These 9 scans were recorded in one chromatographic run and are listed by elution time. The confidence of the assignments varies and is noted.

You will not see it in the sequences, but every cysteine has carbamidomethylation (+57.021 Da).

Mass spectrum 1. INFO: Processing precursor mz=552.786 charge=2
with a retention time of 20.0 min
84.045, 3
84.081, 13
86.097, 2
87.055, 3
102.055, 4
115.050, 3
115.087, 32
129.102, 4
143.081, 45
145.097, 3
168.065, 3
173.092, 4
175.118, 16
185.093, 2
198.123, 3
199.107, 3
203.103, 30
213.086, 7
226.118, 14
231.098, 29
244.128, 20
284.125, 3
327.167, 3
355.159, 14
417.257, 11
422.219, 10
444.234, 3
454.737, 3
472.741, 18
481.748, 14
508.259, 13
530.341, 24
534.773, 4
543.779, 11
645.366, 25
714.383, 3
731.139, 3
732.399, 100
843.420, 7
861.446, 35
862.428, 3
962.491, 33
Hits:
1) AATESDLK(+114.04)R, 0.99
Peaks accounted for: 732.399 y(5); 143.081 b(2); 861.446 y(6); 962.491 y(7); 115.087 a(2); 203.103 TE-CO internal; 231.098 TE internal; 645.366 y(4); 530.341 y(3); 244.128 b(3); 472.741 y(7)-H2O^2; 175.118 y(1); 355.159 b(4)-H2O; 226.118 b(3)-H2O; 481.748 y(7)^2; 508.259 y(8)-H2O^2; 543.779 prec-H2O^2; 417.257 y(2); 422.219 y(6)-H2O^2; 213.086 TE-H2O internal; 173.092 AT internal; 102.055 Imm-E; 714.383 y(5)-H2O; 84.045 Imm-E-H2O; 145.097 AT-CO internal; 86.097 Imm-L/I

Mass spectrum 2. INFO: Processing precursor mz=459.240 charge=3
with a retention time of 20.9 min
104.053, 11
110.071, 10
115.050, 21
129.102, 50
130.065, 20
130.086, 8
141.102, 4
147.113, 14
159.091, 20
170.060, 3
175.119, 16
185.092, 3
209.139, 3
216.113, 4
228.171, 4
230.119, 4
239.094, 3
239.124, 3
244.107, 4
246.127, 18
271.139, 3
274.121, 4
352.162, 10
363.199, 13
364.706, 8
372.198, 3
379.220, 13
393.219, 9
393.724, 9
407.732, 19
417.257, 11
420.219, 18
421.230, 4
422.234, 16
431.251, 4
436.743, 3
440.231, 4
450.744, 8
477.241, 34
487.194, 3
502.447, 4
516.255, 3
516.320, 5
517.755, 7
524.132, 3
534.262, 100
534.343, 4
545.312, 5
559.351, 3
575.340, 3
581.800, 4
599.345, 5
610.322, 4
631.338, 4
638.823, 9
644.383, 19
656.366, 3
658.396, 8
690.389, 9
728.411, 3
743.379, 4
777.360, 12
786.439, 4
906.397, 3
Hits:
1) VKK(+114.04)EGWGGGSTR, 0.50
2) VK(+114.04)KEGWGGGSTR, 0.50
Positional isomers that this scan does not fully resolve.
Peaks accounted for for the first candidate: 534.262 y(6); 477.241 y(5); 159.091 Imm-W; 420.219 y(4); 175.119 y(1); 363.199 y(3); 777.360 y(8); 352.162 y(7)-NH3^2; 638.823 y(11)^2; 599.345 b(4); 228.171 b(2); 230.119 y(5)-H2O^2; 656.366 b(5); 906.397 y(9); 239.124 y(5)^2; 516.255 y(6)-H2O

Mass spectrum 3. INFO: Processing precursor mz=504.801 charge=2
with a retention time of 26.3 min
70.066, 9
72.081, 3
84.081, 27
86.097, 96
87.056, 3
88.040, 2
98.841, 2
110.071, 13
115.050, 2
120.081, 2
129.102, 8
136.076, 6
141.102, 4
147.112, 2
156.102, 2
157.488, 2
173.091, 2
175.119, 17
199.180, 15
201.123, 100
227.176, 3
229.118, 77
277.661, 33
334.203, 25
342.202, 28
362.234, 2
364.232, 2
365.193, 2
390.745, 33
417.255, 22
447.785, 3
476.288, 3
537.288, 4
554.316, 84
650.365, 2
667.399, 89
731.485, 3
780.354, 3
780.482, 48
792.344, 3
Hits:
1) DIIIHK(+114.04)R, 0.99
Peaks accounted for: 201.123 a(2); 86.097 Imm-L/I; 667.399 y(4); 554.316 y(3); 229.118 b(2); 780.482 y(5); 390.745 y(5)^2; 342.202 b(3); 334.203 y(4)^2; 417.255 y(2); 175.119 y(1); 199.180 II-CO internal; 110.071 Imm-H; 537.288 y(3)-NH3; 227.176 II internal; 88.040 a(1); 364.232 IIH internal

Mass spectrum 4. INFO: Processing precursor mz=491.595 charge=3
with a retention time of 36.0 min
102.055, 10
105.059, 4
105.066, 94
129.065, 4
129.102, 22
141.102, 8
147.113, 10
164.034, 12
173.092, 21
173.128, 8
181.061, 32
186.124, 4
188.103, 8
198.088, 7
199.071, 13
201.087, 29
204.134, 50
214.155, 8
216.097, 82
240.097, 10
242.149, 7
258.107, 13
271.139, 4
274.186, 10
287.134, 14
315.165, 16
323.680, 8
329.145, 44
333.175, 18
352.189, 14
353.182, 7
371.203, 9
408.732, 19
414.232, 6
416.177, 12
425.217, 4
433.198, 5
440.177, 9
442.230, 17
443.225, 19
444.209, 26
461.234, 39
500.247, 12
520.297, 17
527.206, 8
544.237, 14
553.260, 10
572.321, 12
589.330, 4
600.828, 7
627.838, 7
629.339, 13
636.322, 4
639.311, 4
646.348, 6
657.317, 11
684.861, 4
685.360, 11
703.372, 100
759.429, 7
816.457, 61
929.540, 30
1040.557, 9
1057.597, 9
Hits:
1) SQAEQLLK(+114.04)QEGK, 0.99
Peaks accounted for: 703.372 y(5); 216.097 b(2); 816.457 y(6); 204.134 y(2); 329.145 QAE internal; 461.234 y(4); 929.540 y(7); 201.087 AE internal; 444.209 y(4)-NH3; 129.102 y(1)-H2O; 173.092 AE-CO internal; 408.732 y(6)^2; 443.225 y(4)-H2O; 333.175 y(3); 520.297 y(8)-H2O^2; 442.230 AEQL internal; 315.165 y(3)-H2O; 544.237 b(5); 352.189 y(5)^2; 287.134 b(3); 199.071 b(2)-NH3; 258.107 EQ internal; 629.339 y(10)^2; 500.247 K(+114.04)QE internal; 416.177 b(4); 657.317 b(6); 685.360 y(5)-H2O; 240.097 EQ-H2O internal; 147.113 y(1); 102.055 Imm-E; 371.203 K(+114.04)Q internal; 1057.597 y(8); 527.206 b(5)-NH3; 214.155 QL-CO internal; 188.103 a(2); 242.149 QL internal; 198.088 b(2)-H2O; 186.124 y(2)-H2O; 639.311 b(6)-H2O; 684.861 y(11)-NH3^2

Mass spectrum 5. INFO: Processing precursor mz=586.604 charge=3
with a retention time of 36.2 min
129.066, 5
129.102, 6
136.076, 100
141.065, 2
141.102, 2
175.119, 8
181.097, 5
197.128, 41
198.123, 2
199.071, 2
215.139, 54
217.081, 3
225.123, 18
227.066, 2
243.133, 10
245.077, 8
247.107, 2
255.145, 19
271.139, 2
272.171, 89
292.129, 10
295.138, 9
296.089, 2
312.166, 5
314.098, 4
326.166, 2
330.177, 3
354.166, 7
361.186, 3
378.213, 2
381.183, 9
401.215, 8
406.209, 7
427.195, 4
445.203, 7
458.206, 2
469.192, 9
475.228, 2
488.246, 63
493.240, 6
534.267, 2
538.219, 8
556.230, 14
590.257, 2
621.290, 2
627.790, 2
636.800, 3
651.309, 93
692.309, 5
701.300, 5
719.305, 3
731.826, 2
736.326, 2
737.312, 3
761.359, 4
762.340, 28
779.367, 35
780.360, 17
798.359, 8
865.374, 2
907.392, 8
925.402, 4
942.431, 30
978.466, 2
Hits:
1) ELEDSK(+114.04)YQYSEPR, 0.99
Peaks accounted for: 136.076 Imm-Y; 651.309 y(5); 272.171 y(2); 488.246 y(4); 215.139 a(2); 779.367 y(6); 942.431 y(7); 762.340 y(6)-NH3; 255.145 y(2)-NH3; 225.123 b(2)-H2O; 556.230 b(5)-H2O; 292.129 YQ internal; 243.133 b(2); 469.192 b(4)-H2O; 381.183 y(6)-H2O^2; 245.077 ED internal; 175.119 y(1); 401.215 y(3); 798.359 b(6)-H2O; 406.209 K(+114.04)Y internal; 354.166 b(3)-H2O; 445.203 DSK(+114.04) internal; 493.240 SK(+114.04)Y internal; 312.166 SK(+114.04)-H2O internal; 925.402 y(7)-NH3; 427.195 DSK(+114.04)-H2O internal; 761.359 y(6)-H2O; 330.177 SK(+114.04) internal; 217.081 SE internal; 227.066 ED-H2O internal; 199.071 SE-H2O internal; 378.213 K(+114.04)Y-CO internal; 534.267 K(+114.04)YQ internal; 627.790 y(9)-NH3^2; 475.228 SK(+114.04)Y-H2O internal

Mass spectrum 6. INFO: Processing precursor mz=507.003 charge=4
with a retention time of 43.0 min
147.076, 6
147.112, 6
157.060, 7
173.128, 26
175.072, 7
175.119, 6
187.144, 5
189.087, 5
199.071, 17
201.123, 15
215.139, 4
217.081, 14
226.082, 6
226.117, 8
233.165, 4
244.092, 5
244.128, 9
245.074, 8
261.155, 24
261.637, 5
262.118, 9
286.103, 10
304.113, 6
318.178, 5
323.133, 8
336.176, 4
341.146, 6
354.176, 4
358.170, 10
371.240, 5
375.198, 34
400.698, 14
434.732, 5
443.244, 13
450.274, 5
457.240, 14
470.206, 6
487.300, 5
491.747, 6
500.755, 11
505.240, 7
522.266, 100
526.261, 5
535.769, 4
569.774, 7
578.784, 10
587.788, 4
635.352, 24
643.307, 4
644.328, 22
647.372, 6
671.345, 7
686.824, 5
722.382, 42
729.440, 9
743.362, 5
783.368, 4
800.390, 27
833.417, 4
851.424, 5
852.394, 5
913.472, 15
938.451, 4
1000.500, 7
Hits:
1) KK(+114.04)GQDELSSSESLFNNK, 0.65
2) K(+114.04)KGQDELSSSESLFNNK, 0.30
Positional isomers that this scan does not fully resolve.
Peaks accounted for for the first candidate: 522.266 y(4); 722.382 y(6); 375.198 y(3); 800.390 b(6); 173.128 LS-CO internal; 261.155 y(2); 635.352 y(5); 199.071 SE-H2O internal; 201.123 LS internal; 913.472 b(7); 457.240 b(7)^2; 400.698 b(6)^2; 217.081 SE internal; 500.755 b(8)^2; 358.170 y(3)-NH3; 286.103 SSE-H2O internal; 578.784 b(10)-H2O^2; 244.128 y(2)-NH3; 262.118 FN internal; 245.074 DE internal; 1000.500 b(8); 671.345 b(5); 505.240 y(4)-NH3; 157.060 SS-H2O internal; 175.072 SS internal; 304.113 SSE internal; 491.747 b(8)-H2O^2; 147.076 SS-CO internal; 147.112 y(1); 743.362 b(13)-H2O^2; 851.424 y(7); 244.092 QD internal; 318.178 y(5)^2; 261.637 y(4)^2; 189.087 SE-CO internal; 686.824 b(12)-H2O^2; 371.240 b(2); 833.417 y(7)-H2O; 336.176 b(5)^2; 587.788 b(10)^2; 643.307 b(11)-H2O^2; 783.368 b(6)-NH3; 938.451 y(8)

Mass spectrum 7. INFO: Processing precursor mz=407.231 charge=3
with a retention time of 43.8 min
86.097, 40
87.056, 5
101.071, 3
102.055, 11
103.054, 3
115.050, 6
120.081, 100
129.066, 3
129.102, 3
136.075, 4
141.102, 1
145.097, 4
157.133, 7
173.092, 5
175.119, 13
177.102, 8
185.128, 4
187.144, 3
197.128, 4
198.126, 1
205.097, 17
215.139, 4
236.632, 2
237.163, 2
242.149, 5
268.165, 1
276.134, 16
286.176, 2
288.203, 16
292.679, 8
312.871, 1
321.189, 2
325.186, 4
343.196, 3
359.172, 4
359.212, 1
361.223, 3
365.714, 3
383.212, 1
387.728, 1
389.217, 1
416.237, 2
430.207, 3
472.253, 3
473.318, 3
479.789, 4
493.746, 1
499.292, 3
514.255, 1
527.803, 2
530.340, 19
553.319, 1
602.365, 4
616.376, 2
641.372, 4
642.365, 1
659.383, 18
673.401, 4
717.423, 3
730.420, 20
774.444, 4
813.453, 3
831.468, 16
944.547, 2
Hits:
1) FGALTAEK(+114.04)LR, 0.99
Peaks accounted for: 120.081 Imm-F; 86.097 Imm-L/I; 730.420 y(5); 530.340 y(3); 659.383 y(4); 205.097 b(2); 831.468 y(6); 288.203 y(2); 276.134 b(3); 175.119 y(1); 102.055 Imm-E; 177.102 a(2); 157.133 AL-CO internal; 242.149 GAL internal; 173.092 TA internal; 215.139 LT internal; 185.128 AL internal; 197.128 LT-H2O internal; 641.372 y(4)-H2O; 145.097 TA-CO internal; 365.714 y(5)^2; 472.253 b(5)-H2O; 813.453 y(6)-H2O; 361.223 a(4); 343.196 GALT internal; 101.071 GA-CO internal; 187.144 LT-CO internal; 499.292 y(8)-H2O^2; 129.066 GA internal; 321.189 y(4)-H2O^2; 286.176 ALT internal; 527.803 y(9)-H2O^2; 944.547 y(7); 416.237 y(6)^2; 268.165 ALT-H2O internal; 389.217 b(4)

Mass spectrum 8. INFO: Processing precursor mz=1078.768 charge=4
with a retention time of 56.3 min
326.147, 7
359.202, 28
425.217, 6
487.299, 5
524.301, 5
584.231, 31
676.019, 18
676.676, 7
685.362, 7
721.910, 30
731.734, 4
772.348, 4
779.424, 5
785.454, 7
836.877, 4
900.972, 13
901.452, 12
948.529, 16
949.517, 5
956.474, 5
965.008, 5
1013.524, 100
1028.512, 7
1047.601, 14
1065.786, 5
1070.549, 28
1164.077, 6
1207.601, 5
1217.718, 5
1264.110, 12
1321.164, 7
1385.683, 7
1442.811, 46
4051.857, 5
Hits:
1) ANASVK(+114.04)NTQSENNAELNSWNPQNEDPQGIVYAQVKPSR, 0.90
Peaks accounted for: 1013.524 y(18)^2; 1442.811 y(13); 584.231 PQNED internal; 721.910 y(13)^2; 1070.549 y(19)^2; 359.202 y(3); 676.019 y(18)^3; 948.529 y(8); 1047.601 y(9); 900.972 y(16)^2; 1264.110 y(22)^2; 785.454 y(7); 685.362 b(6); 326.147 b(4)-H2O; 1028.512 b(9); 425.217 b(5)-H2O; 487.299 y(4); 956.474 y(17)-NH3^2; 779.424 y(14)^2; 965.008 y(17)^2; 1217.718 y(11); 524.301 y(9)^2; 772.348 b(14)^2; 836.877 b(15)^2

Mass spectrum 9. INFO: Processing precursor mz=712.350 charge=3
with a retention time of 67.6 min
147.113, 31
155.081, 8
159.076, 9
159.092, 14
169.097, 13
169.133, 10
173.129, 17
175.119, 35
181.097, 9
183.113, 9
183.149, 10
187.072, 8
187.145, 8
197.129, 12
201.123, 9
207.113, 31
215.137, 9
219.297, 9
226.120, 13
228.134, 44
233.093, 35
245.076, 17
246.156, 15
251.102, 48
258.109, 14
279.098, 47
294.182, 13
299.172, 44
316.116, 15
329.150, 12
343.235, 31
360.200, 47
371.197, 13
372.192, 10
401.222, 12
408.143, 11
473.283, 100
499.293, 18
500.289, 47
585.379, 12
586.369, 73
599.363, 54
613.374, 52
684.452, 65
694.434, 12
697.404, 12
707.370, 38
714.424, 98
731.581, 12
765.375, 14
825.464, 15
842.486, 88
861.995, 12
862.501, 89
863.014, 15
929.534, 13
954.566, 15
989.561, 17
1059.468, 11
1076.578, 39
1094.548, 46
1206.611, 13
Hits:
1) AADDSK(+114.04)EVESFQQLLNAR, 0.99
Peaks accounted for: 473.283 y(4); 714.424 y(6); 842.486 y(7); 586.369 y(5); 360.200 y(3); 299.172 LNA internal; 1076.578 y(9); 175.119 y(1); 989.561 y(8); 246.156 y(2); 825.464 y(7)-NH3; 258.109 b(3); 697.404 y(6)-NH3; 1059.468 b(9)

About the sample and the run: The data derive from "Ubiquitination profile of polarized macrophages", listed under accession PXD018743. The specimen is from Mus musculus. Conditions of this sample: material: macrophages; treatment: lipopolysaccharide; extract: K-ε-GG ubiquitin remnant peptide enrichment. The protease here was trypsin. The peptide ions were fragmented by HCD; the mass spectrometer was Q Exactive.